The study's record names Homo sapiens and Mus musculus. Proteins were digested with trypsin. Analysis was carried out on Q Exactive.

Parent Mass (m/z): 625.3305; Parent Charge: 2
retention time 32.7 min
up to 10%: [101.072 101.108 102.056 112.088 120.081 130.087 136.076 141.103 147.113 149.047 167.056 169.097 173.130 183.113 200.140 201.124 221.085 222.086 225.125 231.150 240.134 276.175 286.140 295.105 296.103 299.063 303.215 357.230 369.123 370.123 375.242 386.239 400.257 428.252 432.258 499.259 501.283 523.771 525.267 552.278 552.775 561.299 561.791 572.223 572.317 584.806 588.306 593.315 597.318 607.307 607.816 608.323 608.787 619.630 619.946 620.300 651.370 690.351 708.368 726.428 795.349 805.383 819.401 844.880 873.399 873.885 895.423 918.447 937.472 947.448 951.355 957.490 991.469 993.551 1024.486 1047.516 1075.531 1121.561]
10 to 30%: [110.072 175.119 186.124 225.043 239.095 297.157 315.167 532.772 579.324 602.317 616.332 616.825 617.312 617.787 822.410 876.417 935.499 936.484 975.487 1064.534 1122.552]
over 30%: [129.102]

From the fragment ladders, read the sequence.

The precursor has m/z 625.3305 and charge 2+, which gives a neutral mass of 1248.646 Da.

y ladder from the C-terminus, baseline water + proton = 19.018:
y1 147.113: +128.095 = K
y3 432.258: +285.145 = perhaps E + R, or V + W (order unknown)
y4 579.324: +147.066 = F
y5 708.368: +129.044 = E
y6 822.410: +114.042 = N
y7 935.499: +113.089 = L/I
y8 1064.534: +129.035 = E
Difference between MH+ and the last y ion: 185.12 = perhaps G + K (order unknown)

b ions read from the N-terminal end; the starting point is a proton (1.007):
b2 186.124: +185.117 = perhaps G + K (order unknown)
b3 315.167: +129.043 = E
b4 428.252: +113.085 = L/I

Combined: [gap 185.117]ELNEF[gap 285.145]K. These steps give only the mass of each gap. Any L could be I.

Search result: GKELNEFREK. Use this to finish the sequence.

GK accounts for the 185.117 gap (calc. 185.116).
RE accounts for the 285.145 gap (calc. 285.144).
The peptide's calculated mass is 1248.646 Da.

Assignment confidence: 0.98
What each peak is: y1 = 147.113 | y3 = 432.258 | y4 = 579.324 | y5 = 708.368 | y6 = 822.410 | y7 = 935.499 | y8 = 1064.534 | y8++ = 532.772 | b2 = 186.124 | b3 = 315.167 | b4 = 428.252 | b9++ = 552.278 | y1-H2O = 129.102 | y1-NH3 = 130.087 | y5-H2O = 690.351 | y6-NH3 = 805.383 | y8-NH3 = 1047.516 | y8-H2O++ = 523.771 | y9-NH3++ = 588.306 | b2-NH3 = 169.097 | b3-H2O = 297.157 | b5-NH3 = 525.267 | b8-NH3 = 957.490 | a4 = 400.257 | p-H2O++ = 616.332 | p-NH3++ = 616.825 | imm K = 101.108 | imm E = 102.056 | imm R-NH3 = 112.088 | imm F = 120.081 | b9++ isotope = 552.775
Likely co-fragmented peptide: KFVGGSGQVSER, charge 2, m/z 625.83; its peaks: y1 = 175.119 | b3 = 375.242 | y8 = 819.401 | y9 = 876.417 | y10 = 975.487 | y11 = 1122.552